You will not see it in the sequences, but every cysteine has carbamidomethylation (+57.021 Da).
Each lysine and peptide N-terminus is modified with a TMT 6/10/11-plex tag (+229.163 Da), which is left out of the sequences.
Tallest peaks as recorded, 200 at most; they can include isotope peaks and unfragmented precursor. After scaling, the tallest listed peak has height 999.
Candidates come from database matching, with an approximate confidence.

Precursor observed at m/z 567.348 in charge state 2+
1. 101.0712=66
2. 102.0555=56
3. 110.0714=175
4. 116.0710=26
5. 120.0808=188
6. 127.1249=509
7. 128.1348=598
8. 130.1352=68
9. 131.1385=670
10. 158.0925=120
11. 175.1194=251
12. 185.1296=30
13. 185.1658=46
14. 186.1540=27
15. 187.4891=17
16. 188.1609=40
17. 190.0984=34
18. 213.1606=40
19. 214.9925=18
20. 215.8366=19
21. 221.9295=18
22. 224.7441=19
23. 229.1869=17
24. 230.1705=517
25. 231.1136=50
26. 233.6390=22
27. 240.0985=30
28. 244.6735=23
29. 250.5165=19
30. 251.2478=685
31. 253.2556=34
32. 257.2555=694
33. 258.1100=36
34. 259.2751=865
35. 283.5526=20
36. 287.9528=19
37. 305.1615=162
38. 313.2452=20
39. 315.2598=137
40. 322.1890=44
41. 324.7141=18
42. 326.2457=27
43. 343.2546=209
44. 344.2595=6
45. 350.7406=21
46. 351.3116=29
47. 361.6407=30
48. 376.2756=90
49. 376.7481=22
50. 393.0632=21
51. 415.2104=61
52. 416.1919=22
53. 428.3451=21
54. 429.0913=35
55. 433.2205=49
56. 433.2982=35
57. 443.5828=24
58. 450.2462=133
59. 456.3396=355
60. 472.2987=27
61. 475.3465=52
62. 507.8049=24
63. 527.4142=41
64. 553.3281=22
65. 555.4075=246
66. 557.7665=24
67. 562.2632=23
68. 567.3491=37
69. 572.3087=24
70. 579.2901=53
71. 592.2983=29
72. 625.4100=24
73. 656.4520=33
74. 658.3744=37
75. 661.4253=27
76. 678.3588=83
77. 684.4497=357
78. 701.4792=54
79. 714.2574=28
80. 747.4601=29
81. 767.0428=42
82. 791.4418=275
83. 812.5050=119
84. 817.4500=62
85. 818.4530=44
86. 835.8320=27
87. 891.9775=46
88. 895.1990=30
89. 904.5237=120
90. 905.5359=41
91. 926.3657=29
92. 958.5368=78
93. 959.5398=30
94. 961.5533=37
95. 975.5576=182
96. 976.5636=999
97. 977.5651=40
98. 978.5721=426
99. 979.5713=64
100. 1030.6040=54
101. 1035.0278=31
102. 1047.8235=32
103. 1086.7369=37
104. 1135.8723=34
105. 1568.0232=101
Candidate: LLVEQFR
Estimated probability: 99%
Mods: only the fixed ones; Elemental formula: C50[13C]4H89N12[15N]O13; Monoisotopic mass: 1132.6807 Da; Share of listed intensity explained: 46%; Bond coverage: 6 of 6; From protein: histone deacetylase (MGAL_10B012764, A0A8B6HI70); Species: Mytilus galloprovincialis
Interpreted peaks: 101.0712 Q immonium, 102.0555 E immonium, 120.0808 F immonium, 127.1249 reporter, 128.1348 reporter, 130.1352 reporter, 131.1385 reporter, 158.0925 y1-NH3, 175.1194 y1, 230.1705 tag ion, 305.1615 y2-NH3, 315.2598 a1, 322.1890 y2, 343.2546 b1, 344.2595 b1 M+1, 428.3451 a2, 433.2205 y3-NH3, 450.2462 y3, 456.3396 b2, 527.4142 a3, 555.4075 b3, 562.2632 y4-NH3, 567.3491 p++, 579.2901 y4, 656.4520 a4, 678.3588 y5, 684.4497 b4, 791.4418 y6, 812.5050 b5

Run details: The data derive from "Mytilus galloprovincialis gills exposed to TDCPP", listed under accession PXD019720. The sample is from Mytilus galloprovincialis. Recorded for this sample: run type: fraction series; material: gills; mixed conditions: control, solvent control (acetone) and TDCPP 10 µg/L at 7 and 28 days; extract: high pH reversed-phase peptide fraction; fraction: fraction 6. Proteolytic enzyme: trypsin. Recorded on LTQ Orbitrap Elite.